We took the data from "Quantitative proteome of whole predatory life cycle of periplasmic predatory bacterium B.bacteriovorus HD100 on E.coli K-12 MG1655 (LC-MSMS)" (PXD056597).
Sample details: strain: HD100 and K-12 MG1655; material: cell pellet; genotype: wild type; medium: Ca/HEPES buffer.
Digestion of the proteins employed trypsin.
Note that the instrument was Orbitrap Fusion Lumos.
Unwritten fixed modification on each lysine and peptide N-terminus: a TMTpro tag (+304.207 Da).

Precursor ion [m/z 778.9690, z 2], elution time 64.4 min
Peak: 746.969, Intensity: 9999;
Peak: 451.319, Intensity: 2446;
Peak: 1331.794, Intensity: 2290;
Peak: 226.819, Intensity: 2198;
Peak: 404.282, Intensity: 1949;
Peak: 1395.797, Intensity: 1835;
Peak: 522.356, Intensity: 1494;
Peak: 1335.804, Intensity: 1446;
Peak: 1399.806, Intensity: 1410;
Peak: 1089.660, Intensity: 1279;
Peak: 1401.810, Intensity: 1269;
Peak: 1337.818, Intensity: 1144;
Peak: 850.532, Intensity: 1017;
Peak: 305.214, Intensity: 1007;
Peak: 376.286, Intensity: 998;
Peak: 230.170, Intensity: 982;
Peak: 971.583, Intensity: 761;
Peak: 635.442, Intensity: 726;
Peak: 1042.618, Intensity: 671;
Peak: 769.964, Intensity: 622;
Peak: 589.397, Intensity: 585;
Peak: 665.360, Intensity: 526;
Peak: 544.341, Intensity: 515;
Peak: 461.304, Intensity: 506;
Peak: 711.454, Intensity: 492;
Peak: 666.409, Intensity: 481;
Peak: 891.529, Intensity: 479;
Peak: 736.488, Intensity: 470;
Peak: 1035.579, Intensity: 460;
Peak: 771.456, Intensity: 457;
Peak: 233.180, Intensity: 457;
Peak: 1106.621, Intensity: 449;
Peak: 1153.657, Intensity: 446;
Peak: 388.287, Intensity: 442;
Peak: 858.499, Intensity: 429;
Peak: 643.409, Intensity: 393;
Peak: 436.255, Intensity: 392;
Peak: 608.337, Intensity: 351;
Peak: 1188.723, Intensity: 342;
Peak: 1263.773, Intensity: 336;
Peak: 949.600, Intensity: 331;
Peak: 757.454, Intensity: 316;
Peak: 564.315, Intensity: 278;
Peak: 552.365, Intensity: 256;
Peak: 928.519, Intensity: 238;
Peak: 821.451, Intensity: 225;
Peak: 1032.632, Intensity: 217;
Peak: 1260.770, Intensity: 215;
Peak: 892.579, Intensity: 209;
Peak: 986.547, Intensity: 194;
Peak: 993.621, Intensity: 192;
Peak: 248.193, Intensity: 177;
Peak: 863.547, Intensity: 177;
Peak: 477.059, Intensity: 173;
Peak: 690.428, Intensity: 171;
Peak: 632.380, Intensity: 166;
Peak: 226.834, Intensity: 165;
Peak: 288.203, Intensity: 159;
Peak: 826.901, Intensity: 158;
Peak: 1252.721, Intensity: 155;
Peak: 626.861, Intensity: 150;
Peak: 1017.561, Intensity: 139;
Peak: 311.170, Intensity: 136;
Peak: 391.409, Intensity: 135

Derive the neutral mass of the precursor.
Subtract 1.00728 from the m/z and multiply the result by 2: 1555.923 Da.

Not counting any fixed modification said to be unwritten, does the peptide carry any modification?
Yes. Mods: oxidation on M3.

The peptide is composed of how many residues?
9 amino acid residues.

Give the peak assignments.
y1 +K 451.319 | y2 +A 522.356 | y3 +L 635.442 | y4 +T 736.488 | y5 +N 850.532 | y6 +V 949.600 | y8 +GM[Oxidation] 1153.657 | b1 +V 404.282 | b2 +G 461.304 | b3 +M[Oxidation] 608.337 | b5 +VN 821.451 | b7 +TL 1035.579 | b8 +A 1106.621 | y7-CH4SO 1032.632 | y8-CH4SO 1089.660 | b3-CH4SO 544.341 | b4-CH4SO 643.409 | b5-CH4SO 757.454 | b6-CH4SO 858.499 | b7-CH4SO 971.583 | b8-CH4SO 1042.618 | a1 376.286 | precursor-CH4SO++ 746.969 | precursor-H2O++ 769.964 | intact tag 305.214

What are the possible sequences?
- VGM[Oxidation]VNTLAK | 0.99
Looks chimeric with: MQTIINTK, 2+, precursor 778.97. Ions: y2 552.365 | b2 564.315 | b3 665.360 | y3 666.409 | b5 891.529 | y5 892.579 | y6 993.621